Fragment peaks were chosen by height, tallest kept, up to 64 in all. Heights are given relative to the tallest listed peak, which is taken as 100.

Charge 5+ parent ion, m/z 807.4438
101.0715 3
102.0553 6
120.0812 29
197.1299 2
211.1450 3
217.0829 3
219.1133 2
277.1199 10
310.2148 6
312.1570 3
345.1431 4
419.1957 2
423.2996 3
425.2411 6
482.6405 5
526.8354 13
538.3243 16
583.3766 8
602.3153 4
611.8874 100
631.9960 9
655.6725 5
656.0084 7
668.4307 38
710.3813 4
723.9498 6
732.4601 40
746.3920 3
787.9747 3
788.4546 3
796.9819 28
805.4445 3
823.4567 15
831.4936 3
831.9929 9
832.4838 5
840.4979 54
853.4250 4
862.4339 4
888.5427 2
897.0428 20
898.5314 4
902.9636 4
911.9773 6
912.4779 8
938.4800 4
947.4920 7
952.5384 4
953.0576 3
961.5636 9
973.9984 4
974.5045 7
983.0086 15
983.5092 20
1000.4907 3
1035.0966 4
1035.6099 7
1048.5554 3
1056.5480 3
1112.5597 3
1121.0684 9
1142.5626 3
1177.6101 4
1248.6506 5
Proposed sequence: LPVLDPSTPQEAKDMTVAAFELSEQLGLPVILRPTTR (95%)
Calculated mass: 4032.1606 Da
Intensity explained: 89%
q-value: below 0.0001
From protein: Indolepyruvate oxidoreductase subunit IorA (SAMN02745219_00227, A0A1M6APK7)
Position in protein: 132-168
Assignments:
101.0715 3 Imm-Q
102.0553 6 Imm-E
120.0812 29 Imm-F
197.1299 2 PV internal
211.1450 3 b2
217.0829 3 SE internal
219.1133 2 AF internal
277.1199 10 FE internal
310.2148 6 b3
312.1570 3 n/a
345.1431 4 SEQ internal
419.1957 2 AAFE internal
423.2996 3 b4
425.2411 6 PVLD internal
482.6405 5 n/a
526.8354 13 y9²⁺
538.3243 16 b5
583.3766 8 y10²⁺
602.3153 4 n/a
611.8874 100 y11²⁺
631.9960 9 n/a
655.6725 5 n/a
656.0084 7 n/a
668.4307 38 y12²⁺
710.3813 4 n/a
723.9498 6 y13-NH3²⁺
732.4601 40 y13²⁺
746.3920 3 b14²⁺
787.9747 3 y14-H2O²⁺
788.4546 3 n/a
796.9819 28 y14²⁺
805.4445 3 b8-H2O
823.4567 15 b8
831.4936 3 y15-H2O²⁺
831.9929 9 y15-NH3²⁺
832.4838 5 n/a
840.4979 54 y15²⁺
853.4250 4 b16-H2O²⁺
862.4339 4 b16²⁺
888.5427 2 n/a
897.0428 20 y16²⁺
898.5314 4 n/a
902.9636 4 b17-H2O²⁺
911.9773 6 b17²⁺
912.4779 8 b17²⁺ isotope
938.4800 4 b18-H2O²⁺
947.4920 7 b18²⁺
952.5384 4 n/a
953.0576 3 y17-NH3²⁺
961.5636 9 y17²⁺
973.9984 4 b19-H2O²⁺
974.5045 7 b19-NH3²⁺
983.0086 15 b19²⁺
983.5092 20 b19²⁺ isotope
1000.4907 3 n/a
1035.0966 4 y18²⁺
1035.6099 7 n/a
1048.5554 3 n/a
1056.5480 3 b20²⁺
1112.5597 3 b21-NH3²⁺
1121.0684 9 b21²⁺
1142.5626 3 n/a
1177.6101 4 b11
1248.6506 5 b12

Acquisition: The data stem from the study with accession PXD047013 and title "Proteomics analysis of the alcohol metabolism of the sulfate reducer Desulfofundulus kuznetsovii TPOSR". Source organism: Desulfofundulus sp. TPOSR. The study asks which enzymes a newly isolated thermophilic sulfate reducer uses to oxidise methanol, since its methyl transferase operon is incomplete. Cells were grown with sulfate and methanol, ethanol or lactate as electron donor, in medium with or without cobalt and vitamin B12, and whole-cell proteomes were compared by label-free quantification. Recorded for this sample: strain: TPOSR (DSM 110707); genome: GCF_011393055.1; material: cells; treatment: lactate (20 mM) as electron donor; time: mid-exponential phase. Enzymatic digestion was performed using trypsin. Note that the data were acquired on Orbitrap Exploris 480 with HCD fragmentation.